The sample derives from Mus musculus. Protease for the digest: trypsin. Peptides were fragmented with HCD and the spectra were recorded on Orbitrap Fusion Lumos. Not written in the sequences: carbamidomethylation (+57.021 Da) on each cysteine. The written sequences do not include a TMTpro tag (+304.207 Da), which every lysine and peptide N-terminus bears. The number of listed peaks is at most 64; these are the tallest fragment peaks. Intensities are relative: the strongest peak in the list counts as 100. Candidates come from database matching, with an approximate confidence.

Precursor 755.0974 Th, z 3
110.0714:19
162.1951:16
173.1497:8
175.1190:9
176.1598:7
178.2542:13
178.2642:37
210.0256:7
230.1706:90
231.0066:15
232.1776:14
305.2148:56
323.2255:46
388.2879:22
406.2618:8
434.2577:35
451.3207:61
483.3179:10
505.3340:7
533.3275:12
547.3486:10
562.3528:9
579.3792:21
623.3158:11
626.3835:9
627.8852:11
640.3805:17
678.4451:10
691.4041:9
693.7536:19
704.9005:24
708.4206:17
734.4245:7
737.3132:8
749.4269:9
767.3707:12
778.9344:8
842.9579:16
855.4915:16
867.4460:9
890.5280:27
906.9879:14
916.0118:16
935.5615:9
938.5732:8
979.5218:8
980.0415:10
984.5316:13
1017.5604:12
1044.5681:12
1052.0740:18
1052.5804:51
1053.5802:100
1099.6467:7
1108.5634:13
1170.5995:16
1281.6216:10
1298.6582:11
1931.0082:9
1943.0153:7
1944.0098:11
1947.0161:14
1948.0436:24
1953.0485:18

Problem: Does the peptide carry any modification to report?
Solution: Modifications to report: none.

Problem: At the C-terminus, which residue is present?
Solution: Lysine, K.

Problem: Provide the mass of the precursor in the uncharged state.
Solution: The value is 2262.270 Da, the product of (m/z − 1.00728) and 3.

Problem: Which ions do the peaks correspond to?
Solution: 451.3207 -> y1, 579.3792 -> y2, 708.4206 -> y3, 855.4915 -> y4, 984.5316 -> y5, 1170.5995 -> y7, 1298.6582 -> y8, 434.2577 -> b1, 533.3275 -> b2, 483.3179 -> b3 2+, 547.3486 -> b4 2+, 640.3805 -> b6 2+, 704.9005 -> b7 2+, 842.9579 -> b9 2+, 906.9879 -> b10 2+, 562.3528 -> y2-NH3, 1281.6216 -> y8-NH3, 406.2618 -> a1, 505.3340 -> a2, 749.4269 -> prec-NH3 3+, 305.2148 -> tag ion

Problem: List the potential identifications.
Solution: EVKQGEEFEQK (prob. 99%)